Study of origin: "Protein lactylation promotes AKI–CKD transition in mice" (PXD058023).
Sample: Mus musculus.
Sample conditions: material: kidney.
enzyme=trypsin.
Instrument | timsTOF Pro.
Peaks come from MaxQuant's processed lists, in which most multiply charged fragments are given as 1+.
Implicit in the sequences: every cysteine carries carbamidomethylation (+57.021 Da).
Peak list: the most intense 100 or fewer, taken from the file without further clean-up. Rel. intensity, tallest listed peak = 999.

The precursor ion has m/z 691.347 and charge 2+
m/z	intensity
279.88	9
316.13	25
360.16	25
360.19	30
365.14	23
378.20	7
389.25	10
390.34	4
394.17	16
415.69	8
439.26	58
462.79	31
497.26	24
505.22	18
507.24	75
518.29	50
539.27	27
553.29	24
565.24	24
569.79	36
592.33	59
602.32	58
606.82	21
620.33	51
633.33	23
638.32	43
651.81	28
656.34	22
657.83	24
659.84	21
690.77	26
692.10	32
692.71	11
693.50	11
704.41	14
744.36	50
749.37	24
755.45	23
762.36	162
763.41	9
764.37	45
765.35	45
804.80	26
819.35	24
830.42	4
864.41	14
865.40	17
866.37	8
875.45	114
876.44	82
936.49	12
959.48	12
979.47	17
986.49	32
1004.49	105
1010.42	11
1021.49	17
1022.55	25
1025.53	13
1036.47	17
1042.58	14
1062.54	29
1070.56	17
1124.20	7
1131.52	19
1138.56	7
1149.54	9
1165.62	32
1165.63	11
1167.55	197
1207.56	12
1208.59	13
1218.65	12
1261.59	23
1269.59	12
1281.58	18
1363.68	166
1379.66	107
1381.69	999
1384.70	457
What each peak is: 1381.69 precursor, 1167.55 y8, 762.36 y5, 875.45 y6, 1004.49 y7, 507.24 b4, 592.33 a5, 602.32 b5-H2O, 620.33 b5, 518.29 y3, 749.37 b6, 1207.56 b9, 389.25 y2, 1149.54 y8-H2O, 378.20 b3
Leading candidate: LTYEIEDEK(hib)R
Confidence: 90%
Mods: hydroxyisobutyrylation on K9
Share of listed intensity explained: 48%
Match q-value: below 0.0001
Protein match: Desmoplakin (Dsp, E9Q557)
Residues: 1126-1135
Neutral mass: 1380.679 Da